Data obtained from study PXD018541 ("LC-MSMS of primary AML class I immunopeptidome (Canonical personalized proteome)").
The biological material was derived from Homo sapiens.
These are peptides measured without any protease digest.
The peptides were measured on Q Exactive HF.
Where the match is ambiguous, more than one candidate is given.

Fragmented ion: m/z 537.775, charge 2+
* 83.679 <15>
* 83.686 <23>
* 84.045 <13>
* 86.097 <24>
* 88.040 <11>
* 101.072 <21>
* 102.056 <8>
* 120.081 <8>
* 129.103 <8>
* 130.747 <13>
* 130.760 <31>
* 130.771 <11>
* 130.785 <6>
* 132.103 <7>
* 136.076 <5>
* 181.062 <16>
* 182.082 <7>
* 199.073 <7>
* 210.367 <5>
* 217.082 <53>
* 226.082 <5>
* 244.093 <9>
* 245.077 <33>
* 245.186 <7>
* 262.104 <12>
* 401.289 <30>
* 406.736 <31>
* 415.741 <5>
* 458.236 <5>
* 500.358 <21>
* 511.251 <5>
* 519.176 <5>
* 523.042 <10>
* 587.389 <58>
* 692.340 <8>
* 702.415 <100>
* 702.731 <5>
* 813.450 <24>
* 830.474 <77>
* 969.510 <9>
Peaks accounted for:
132.103 y1
245.186 y2
401.289 y3
500.358 y4
587.389 y5
702.415 y6
830.474 y7
415.741 y7++
245.077 b2
813.450 y7-NH3
406.736 y7-H2O++
88.040 a1
217.082 a2
244.093 int(QD)
458.236 int(DSVR)
84.045 E-H2O immonium
86.097 L/I immonium
101.072 Q immonium
102.056 E immonium
First choice: DEQDSVRLL
Probability: 99%
PTMs: none; Bonds covered: 7 of 8; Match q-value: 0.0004; Neutral mass: 1073.535 Da